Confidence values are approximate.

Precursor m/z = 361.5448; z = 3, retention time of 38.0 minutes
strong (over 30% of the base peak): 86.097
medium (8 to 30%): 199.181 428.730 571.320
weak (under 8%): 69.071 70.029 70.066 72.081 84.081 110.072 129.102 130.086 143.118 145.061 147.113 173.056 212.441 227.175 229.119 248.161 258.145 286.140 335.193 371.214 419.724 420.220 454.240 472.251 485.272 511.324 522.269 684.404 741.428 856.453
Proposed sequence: LLNIEVPER
P(correct): 0.50
Alternative assignments: none of these (confidence 0.50)
Measured neutral mass: 1081.613 Da
Annotation: 70.066 is immonium P | 72.081 is immonium V | 86.097 is immonium L/I | 199.181 is a2 | 227.175 is b2 | 229.119 is internal-EV | 419.724 is y7-H2O^2 | 420.220 is y7-NH3^2 | 428.730 is y7^2 | 485.272 is y8^2 | 856.453 is y7

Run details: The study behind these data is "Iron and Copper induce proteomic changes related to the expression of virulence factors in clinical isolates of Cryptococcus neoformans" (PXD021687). Origin (species): Cryptococcus neoformans VNI. Sample conditions: strain: clinical isolate 2807 (VNI); material: cytoplasmic protein extract of yeast cells; medium: minimal medium. Protease for the digest: trypsin. What were the spectra measured on? Q Exactive HF.